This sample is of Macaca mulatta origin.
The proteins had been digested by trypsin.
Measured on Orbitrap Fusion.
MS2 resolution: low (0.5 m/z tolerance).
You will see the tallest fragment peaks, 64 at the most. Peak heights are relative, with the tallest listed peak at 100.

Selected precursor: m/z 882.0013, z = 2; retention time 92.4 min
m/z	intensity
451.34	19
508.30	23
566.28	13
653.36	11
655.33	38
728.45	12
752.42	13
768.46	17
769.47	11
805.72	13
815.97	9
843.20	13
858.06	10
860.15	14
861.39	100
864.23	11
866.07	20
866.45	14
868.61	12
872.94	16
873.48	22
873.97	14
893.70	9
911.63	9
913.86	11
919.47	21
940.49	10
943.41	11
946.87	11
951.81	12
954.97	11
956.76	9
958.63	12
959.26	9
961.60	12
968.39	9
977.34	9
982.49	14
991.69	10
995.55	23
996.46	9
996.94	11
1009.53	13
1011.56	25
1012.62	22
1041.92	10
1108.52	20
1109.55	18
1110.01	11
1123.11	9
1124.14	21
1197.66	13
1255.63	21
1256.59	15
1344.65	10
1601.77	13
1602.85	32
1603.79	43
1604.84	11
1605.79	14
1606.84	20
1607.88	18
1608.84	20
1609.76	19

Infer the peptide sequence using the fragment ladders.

For precursor m/z 882.0013 and charge 2+: neutral mass 1761.988 Da.

We read the y series from the C-terminus, starting from water plus a proton (19.018):
y1 451.34: +432.32 = K(+304.21)
y2 508.30: +56.96 = G
y3 655.33: +147.03 = F
y4 768.46: +113.13 = L/I
y6 1011.56: +243.10 = a gap, perhaps D + Q, or E + N, or G + W, or R + S
y ion 1197.66: +186.10 = a gap, perhaps W, or A + D, or E + G, or S + V
y ion 1344.65: +146.99 = F
Last y -> MH+ (whole peptide): 418.35 = N with the terminal +304.21

The b series is read from the N-terminus and starts from a proton (1.007):
b2 566.28: +565.27 = a gap, perhaps C(+57.02) + T, or F + N, or M(+15.99) + N, after taking off the terminal +304.21
b3 653.36: +87.08 = S
b4 752.42: +99.06 = V
b5 866.45: +114.03 = N
b6 995.55: +129.10 = E
b7 1108.52: +112.97 = L/I
b8 1255.63: +147.11 = F
Remaining mass between the last b ion and MH+ - H2O: 489.35 = a gap, perhaps G + K(+304.21)

Result: [TMTpro]-NFSVNEIFGK[TMTpro], 1761.991 Da (calculated). These steps cannot tell L from I.

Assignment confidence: 99%
Ion assignments: y1 = 451.34 | y2 = 508.30 | b2 = 566.28 | b3 = 653.36 | y3 = 655.33 | b4 = 752.42 | y4 = 768.46 | y4+i = 769.47 | b5 = 866.45 | prec-18^2 = 872.94 | b6 = 995.55 | b6+i = 996.46 | y6 = 1011.56 | b7 = 1108.52 | y8 = 1197.66 | b8 = 1255.63 | b8+i = 1256.59 | y9 = 1344.65